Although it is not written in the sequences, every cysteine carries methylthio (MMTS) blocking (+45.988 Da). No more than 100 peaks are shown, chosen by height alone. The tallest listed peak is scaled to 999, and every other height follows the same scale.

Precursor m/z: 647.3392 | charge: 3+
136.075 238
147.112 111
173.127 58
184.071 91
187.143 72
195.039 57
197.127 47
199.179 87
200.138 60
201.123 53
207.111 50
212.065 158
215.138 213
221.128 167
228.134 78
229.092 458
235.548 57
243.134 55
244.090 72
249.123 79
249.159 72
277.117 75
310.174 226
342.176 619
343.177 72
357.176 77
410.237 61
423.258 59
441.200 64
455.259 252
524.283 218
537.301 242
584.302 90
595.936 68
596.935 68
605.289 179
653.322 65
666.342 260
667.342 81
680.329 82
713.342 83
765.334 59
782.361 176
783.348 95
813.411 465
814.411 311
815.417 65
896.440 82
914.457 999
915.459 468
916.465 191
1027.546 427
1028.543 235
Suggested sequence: NNLLEESIITFENLYK
Confidence: confident, 99%
Lower-ranked matches: none found
PTMs: none | Molecular formula: C88H138N20O29 | Calculated monoisotopic mass: 1938.9939 Da | Precursor error: +1.0 ppm | Intensity explained: 86% | Cleavages seen: 13 of 15 | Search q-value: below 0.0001 | Organism: Saccharomyces cerevisiae
Peak labels: 147.112 y1, 310.174 y2, 423.258 y3, 537.301 y4, 666.342 y5, 813.411 y6, 914.457 y7, 1027.546 y8, 229.092 b2, 342.176 b3, 455.259 b4, 584.302 b5, 713.342 b6, 212.065 b2-NH3, 782.361 b7-H2O, 783.348 b7-NH3, 896.440 b8-NH3, 173.127 int. SI-CO, 187.143 int. IT-CO, 197.127 int. IT-H2O, 200.138 int. NL-CO, 201.123 int. SI, 215.138 int. IT, 221.128 int. TF-CO, 228.134 int. NL, 243.134 int. LE, 244.090 int. EN, 249.123 int. TF, 277.117 int. FE, 357.176 int. ENL, 136.075 imm(Y), 343.177 b3+i, 667.342 y5+i, 814.411 y6+i, 815.417 y6+2i, 915.459 y7+i, 916.465 y7+2i, 1028.543 y8+i

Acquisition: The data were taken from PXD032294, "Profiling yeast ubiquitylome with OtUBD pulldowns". Derived from Saccharomyces cerevisiae. The sample: material: whole cell lysate, affinity pulldown eluate; medium: YPD; time: mid-exponential phase. Proteolytic enzyme: trypsin. The measurements were made on Q Exactive.